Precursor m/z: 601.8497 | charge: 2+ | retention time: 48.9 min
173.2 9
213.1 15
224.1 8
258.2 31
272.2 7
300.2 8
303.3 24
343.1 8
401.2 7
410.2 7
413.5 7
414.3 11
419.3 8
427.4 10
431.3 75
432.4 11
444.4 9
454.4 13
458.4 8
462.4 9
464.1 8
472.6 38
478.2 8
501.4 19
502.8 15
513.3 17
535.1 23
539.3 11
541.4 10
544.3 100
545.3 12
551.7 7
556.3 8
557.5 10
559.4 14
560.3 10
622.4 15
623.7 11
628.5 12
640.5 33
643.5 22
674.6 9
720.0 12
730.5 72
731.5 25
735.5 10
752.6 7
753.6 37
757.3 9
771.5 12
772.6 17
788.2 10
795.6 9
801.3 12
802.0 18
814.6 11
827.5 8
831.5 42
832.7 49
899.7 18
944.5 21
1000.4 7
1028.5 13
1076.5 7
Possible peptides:
#1 SAVLTSVLQQR picked at isotope +1: probable
Mods: none
Calculated mass: 1200.6826 Da
Annotation:
303.3 y2+
431.3 y3+
544.3 y4+
643.5 y5+
730.5 y6+
831.5 y7+
944.5 y8+
258.2 b3+
559.4 b6+
771.5 b8+
899.7 b9+
541.4 b6-H2O+
640.5 b7-H2O+
753.6 b8-H2O+
444.4 a5+
432.4 y3+ isotope
545.3 y4+ isotope
731.5 y6+ isotope

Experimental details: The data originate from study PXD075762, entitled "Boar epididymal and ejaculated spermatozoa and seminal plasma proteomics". Sample origin: Sus scrofa domesticus. Conditions of this sample: strain: Pietrain; material: epididymal spermatozoa; health: mature fertile; fraction: gel band 16; extract: SDS extraction, SDS-PAGE in-gel tryptic digest. Digestion enzyme: trypsin. Acquisition details: instrument LTQ Orbitrap Velos, fragmentation CID. Fragment m/z values are accurate only to about 0.5.